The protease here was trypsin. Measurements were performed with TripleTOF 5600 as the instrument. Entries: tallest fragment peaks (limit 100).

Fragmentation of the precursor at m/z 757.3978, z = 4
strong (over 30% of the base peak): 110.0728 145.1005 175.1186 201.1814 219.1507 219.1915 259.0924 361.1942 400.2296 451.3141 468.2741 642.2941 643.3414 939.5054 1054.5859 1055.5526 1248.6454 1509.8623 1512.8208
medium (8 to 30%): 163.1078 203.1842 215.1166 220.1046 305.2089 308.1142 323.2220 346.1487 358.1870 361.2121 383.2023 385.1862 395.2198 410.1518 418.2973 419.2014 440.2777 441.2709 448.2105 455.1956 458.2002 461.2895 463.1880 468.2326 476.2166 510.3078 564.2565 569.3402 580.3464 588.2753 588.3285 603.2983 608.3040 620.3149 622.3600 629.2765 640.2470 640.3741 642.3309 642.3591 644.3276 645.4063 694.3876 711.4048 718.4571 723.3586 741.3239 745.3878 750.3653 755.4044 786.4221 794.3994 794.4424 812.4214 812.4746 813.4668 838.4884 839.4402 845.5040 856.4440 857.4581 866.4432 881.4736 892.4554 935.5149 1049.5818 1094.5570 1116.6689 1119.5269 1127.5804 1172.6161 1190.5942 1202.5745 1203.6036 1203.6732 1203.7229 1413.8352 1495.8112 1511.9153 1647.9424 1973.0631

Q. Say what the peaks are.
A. Imm-H 110.0728; y1+ 175.1186; y2+ 361.1942; a1+ 440.2777; internal HGMH 463.1880; b1+ 468.2741; y5++ 510.3078; b3-H2O+ 622.3600; b3+ 640.3741; b4+ 711.4048; b5-H2O+ 794.4424; y12-NH3++ 881.4736; b7+ 1054.5859; y6+ 1116.6689; y7+ 1203.6732; b9+ 1248.6454; y9+ 1413.8352; y11+ 1647.9424; y14+ 1973.0631

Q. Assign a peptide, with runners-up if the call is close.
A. [+304.2054]-YTAATLEHGMHPPISPK[+304.2054]PEWR [0.99]

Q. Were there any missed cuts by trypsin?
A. None were missed.